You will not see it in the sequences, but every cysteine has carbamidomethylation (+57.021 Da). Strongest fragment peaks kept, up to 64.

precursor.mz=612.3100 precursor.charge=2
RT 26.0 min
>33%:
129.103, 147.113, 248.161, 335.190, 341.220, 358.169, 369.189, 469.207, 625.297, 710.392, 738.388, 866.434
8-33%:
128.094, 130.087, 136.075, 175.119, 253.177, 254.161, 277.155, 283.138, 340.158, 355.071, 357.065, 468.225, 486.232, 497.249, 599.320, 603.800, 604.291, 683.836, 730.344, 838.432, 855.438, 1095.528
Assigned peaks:
- 147.11: y1
- 358.17: y4
- 486.23: y5
- 599.32: y6
- 855.44: y8
- 254.16: b2
- 369.19: b3
- 497.25: b4
- 625.30: b5
- 738.39: b6
- 866.43: b7
- 129.10: y1-H2O
- 130.09: y1-NH3
- 283.14: y3-H2O
- 340.16: y4-H2O
- 468.23: y5-H2O
- 469.21: y5-NH3
- 710.39: a6
- 603.80: prec-NH3++
Peptide call: RPDQQLQGD[-18.0106]GK [85%]
PTMs: dehydration on D9
Elemental formula: C50H82N18O18
Calculated mass: 1222.6054 Da
Cleavages seen: 7 of 10
Protein's organism: Rattus norvegicus

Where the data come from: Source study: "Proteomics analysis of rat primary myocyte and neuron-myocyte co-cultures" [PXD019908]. Biological source: Rattus norvegicus. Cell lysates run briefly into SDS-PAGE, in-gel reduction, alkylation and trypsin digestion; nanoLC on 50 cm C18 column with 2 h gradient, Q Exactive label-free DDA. The sample: material: neonatal cardiomyocyte and sympathetic neuron co-culture cells; treatment: co-culture with sympathetic stellate neurons. Cleaved with trypsin. Mass spectrometer used: Q Exactive.